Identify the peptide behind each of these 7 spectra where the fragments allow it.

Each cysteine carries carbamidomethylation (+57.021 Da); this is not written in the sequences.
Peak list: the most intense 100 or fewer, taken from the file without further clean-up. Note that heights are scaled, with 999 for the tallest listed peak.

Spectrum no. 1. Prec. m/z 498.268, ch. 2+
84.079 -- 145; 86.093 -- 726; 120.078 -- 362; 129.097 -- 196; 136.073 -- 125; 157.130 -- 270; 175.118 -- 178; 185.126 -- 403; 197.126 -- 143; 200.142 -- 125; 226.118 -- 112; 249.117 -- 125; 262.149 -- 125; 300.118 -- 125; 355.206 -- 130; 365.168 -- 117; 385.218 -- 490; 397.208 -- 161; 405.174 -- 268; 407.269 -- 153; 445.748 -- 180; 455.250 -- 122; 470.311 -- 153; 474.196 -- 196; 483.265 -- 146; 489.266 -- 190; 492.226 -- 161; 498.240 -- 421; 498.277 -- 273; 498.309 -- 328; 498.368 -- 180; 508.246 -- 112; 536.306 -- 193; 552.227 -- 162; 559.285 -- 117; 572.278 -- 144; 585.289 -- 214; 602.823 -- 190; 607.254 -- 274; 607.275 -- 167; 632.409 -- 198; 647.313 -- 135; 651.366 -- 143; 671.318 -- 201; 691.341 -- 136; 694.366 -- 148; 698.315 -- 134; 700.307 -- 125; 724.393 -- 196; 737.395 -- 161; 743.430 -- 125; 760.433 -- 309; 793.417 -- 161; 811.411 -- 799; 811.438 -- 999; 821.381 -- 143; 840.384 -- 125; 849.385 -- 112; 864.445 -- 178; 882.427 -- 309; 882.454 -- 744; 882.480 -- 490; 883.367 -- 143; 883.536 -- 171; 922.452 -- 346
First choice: IASTSEFLK 0.65
Assignments: Imm-L/I = 86.093, Imm-F = 120.078, a2 = 157.130, b2 = 185.126, y7-H2O 2+ = 397.208, y3 = 407.269, prec-H2O 2+ = 489.266, y4 = 536.306, y6 = 724.393, y7-H2O = 793.417, y7 = 811.411, y8-H2O = 864.445, y8 = 882.454

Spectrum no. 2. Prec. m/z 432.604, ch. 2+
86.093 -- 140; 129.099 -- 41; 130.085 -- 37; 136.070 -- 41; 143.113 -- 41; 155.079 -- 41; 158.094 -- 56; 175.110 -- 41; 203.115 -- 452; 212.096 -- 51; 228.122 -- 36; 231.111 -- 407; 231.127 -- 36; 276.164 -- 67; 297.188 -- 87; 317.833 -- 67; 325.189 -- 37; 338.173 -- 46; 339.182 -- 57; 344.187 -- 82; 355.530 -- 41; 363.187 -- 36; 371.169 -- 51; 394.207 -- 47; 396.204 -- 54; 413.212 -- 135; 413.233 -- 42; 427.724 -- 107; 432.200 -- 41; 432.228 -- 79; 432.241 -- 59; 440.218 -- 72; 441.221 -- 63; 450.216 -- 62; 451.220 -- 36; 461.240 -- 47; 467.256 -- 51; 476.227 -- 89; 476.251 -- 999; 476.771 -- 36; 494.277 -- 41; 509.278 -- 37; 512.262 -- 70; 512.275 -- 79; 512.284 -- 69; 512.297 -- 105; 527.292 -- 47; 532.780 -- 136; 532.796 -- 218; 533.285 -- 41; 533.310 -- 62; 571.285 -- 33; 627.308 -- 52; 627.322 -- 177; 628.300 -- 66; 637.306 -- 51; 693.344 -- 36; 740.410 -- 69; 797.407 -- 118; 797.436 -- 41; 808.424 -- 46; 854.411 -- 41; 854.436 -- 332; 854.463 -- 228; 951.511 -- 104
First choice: unknown

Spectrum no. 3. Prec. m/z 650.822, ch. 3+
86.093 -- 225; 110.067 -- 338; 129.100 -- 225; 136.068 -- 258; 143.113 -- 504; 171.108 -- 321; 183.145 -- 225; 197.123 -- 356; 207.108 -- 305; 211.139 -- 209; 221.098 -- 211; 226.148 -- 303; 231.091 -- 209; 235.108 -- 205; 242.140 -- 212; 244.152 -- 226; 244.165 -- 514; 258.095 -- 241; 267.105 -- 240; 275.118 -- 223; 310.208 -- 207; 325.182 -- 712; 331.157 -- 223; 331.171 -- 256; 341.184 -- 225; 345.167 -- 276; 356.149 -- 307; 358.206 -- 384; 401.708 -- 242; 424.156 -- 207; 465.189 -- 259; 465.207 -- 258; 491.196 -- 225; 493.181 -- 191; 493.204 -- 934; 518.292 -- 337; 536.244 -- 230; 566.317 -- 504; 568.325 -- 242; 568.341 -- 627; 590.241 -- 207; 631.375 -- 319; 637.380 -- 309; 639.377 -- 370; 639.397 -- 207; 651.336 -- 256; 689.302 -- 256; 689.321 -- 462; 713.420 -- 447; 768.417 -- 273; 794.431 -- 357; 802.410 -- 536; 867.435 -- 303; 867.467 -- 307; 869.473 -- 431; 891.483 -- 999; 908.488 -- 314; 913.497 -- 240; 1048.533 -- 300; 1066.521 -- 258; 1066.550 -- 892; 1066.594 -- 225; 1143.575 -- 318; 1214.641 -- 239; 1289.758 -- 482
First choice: unknown

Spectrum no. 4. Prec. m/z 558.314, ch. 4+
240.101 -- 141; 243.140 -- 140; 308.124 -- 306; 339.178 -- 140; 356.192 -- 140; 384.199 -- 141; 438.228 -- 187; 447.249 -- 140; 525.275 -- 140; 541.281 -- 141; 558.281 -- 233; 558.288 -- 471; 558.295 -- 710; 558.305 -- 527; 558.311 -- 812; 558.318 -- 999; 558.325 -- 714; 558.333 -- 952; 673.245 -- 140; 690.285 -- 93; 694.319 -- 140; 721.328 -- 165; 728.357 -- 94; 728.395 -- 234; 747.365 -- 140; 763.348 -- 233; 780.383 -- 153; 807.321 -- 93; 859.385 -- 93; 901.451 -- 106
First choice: unidentified

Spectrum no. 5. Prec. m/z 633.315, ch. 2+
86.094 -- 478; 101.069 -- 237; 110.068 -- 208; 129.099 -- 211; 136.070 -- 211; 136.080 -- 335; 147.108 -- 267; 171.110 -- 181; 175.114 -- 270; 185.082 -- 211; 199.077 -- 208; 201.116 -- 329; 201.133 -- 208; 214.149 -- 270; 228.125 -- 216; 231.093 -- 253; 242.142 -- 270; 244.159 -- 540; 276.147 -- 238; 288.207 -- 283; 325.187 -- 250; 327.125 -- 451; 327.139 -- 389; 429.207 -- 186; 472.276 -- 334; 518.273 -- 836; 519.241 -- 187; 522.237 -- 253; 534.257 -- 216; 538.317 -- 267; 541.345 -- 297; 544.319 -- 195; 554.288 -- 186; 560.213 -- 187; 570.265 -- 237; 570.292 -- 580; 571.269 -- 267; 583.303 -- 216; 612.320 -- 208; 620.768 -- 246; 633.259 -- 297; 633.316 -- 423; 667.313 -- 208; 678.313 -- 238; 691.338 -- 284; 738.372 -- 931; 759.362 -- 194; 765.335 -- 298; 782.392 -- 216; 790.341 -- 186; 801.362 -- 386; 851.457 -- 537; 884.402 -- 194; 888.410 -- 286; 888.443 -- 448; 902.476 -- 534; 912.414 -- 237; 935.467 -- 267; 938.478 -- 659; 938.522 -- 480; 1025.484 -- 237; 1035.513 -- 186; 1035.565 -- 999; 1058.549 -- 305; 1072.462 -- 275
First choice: TEPSIAEYTVR 0.55
Assignments: Imm-L/I = 86.094, y1 = 175.114, b2 = 231.093, y9 2+ = 518.273, prec 2+ = 633.316, y6 = 738.372, y7 = 851.457, y8 = 938.478, y9 = 1035.565

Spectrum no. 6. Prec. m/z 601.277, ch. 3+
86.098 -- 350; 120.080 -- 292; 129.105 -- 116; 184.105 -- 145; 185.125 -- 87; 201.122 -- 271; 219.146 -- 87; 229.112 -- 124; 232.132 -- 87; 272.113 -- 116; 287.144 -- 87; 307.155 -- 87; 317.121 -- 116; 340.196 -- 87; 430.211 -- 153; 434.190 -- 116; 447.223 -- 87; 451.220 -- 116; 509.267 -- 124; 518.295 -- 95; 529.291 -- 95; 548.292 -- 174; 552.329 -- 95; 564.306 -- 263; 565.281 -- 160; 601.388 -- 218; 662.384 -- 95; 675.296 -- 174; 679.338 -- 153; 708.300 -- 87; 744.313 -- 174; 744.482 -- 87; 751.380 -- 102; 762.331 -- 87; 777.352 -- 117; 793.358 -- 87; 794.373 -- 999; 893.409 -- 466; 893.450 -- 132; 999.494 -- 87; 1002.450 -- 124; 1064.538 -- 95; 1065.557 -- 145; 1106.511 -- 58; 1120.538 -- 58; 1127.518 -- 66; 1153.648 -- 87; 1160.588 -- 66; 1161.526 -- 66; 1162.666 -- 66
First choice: not identified

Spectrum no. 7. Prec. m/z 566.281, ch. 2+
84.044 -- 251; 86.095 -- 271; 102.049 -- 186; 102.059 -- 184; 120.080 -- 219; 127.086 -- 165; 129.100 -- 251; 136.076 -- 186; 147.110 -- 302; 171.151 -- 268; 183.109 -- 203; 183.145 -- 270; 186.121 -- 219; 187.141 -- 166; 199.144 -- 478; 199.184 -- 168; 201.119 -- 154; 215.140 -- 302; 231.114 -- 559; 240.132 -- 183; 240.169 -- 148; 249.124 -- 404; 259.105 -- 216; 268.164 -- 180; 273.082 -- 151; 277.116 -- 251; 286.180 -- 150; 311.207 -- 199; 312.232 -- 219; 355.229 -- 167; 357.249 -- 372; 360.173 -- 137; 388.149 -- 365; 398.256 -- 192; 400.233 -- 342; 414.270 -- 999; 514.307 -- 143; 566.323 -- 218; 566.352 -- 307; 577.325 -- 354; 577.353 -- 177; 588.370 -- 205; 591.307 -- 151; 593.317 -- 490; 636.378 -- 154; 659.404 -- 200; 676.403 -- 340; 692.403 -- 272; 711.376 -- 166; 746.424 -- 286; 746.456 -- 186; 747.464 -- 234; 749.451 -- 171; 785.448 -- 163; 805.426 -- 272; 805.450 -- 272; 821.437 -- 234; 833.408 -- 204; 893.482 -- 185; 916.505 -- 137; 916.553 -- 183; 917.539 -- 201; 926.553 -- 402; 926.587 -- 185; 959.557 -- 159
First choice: unidentified

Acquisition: The origin of the sample is Homo sapiens. Tryptic digest of 4 µg cell lysate injected directly onto a 2 m, 100 µm i.d. monolithic silica C18 capillary column; 8 h gradient at 500 nL/min; TripleTOF 5600. Proteolysis: trypsin. Spectra were acquired on TripleTOF 5600.